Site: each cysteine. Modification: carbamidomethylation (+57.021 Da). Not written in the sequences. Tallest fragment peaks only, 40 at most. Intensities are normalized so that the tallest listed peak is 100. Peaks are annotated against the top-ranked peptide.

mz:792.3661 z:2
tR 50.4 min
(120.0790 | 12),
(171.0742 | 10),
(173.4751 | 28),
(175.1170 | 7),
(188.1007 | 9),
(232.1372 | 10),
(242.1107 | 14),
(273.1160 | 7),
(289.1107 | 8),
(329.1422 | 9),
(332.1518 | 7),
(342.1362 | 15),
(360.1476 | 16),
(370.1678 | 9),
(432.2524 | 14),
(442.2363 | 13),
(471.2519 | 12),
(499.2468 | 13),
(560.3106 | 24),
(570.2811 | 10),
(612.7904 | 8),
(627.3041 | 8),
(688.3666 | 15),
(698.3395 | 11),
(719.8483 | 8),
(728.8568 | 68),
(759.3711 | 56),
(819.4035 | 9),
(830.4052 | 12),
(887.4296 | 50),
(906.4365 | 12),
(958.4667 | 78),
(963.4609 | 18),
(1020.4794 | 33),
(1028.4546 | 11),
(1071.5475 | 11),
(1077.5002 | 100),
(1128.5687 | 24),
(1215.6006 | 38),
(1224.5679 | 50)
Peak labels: {"y12": 1077.50, "y13": 1224.57, "y11": 1020.48, "y6": 560.31, "y10": 963.46, "b5": 360.15, "b5-H2O": 342.14, "y7": 688.37, "y4": 432.25, "Imm-F": 120.08, "y9": 906.44, "y2": 232.14, "y8": 819.40, "b4": 289.11, "y13^2": 612.79, "y1": 175.12, "SGGA internal": 273.12, "a5": 332.15}
Proposed sequence: SSGGAFGGGSMQGASLGR
Reliability: 99%
Modifications: none
Calculated monoisotopic mass: 1582.7158 Da
Observed mass: 1582.718 Da
Residues the ladder does not order: S1-G4, G13-A14, S15-L16

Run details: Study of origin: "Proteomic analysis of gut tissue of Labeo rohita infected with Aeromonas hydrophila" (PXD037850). Source species: Labeo rohita. Experimental condition: material: intestine tissue; treatment: vehicle (PBS injection); time: 48 hours post infection. Cleaved with trypsin. Mass spectrometer Orbitrap Fusion, fragmentation HCD.